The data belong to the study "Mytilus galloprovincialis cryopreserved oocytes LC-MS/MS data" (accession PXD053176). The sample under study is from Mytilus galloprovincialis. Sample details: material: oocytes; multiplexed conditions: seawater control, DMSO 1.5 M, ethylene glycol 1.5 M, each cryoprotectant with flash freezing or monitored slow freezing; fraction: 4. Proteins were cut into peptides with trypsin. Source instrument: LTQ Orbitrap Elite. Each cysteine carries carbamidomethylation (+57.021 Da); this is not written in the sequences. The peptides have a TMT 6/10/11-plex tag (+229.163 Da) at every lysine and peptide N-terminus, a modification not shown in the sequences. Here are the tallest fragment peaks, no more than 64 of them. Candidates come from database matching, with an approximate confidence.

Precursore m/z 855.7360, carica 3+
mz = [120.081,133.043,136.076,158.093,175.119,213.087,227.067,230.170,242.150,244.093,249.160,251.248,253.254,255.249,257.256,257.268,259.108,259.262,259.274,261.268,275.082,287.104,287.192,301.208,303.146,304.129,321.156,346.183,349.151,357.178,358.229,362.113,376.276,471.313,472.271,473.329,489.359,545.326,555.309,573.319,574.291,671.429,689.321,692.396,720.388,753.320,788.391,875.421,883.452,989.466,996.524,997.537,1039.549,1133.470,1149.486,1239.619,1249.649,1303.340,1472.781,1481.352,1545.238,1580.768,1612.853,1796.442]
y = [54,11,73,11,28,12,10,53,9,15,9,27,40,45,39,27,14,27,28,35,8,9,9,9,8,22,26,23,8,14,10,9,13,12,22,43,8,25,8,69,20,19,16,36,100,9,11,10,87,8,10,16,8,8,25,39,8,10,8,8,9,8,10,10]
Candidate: AGNTFYLQDICNSVDTTM(+15.99)NR - 99%
Mods: oxidation on M18; Formula: C104[13C]4H170N29[15N]O38S2; Mass error: +0.9 ppm; Explained intensity: 52%; Organism: Mytilus galloprovincialis; Order not fixed by the main ion series: L7-D9, I10-V14, D15-N19
What each peak is: b5 at 720.388, b6 at 883.452, Imm-Y at 136.076, b4 at 573.319, Imm-F at 120.081, whole tag at 230.170, b9 at 1239.619, a5 at 692.396, y1 at 175.119, a4 at 545.326, b3 at 472.271, y5-CH4SO at 574.291, y6-CH4SO at 689.321, int. LQD at 357.178, y1-NH3 at 158.093, Imm-C(cam) at 133.043, y7-CH4SO at 788.391, y8-CH4SO at 875.421, b2 at 358.229, int. CNS at 362.113, b1 at 301.208, y6 at 753.320, b4-H2O at 555.309, y9-CH4SO at 989.466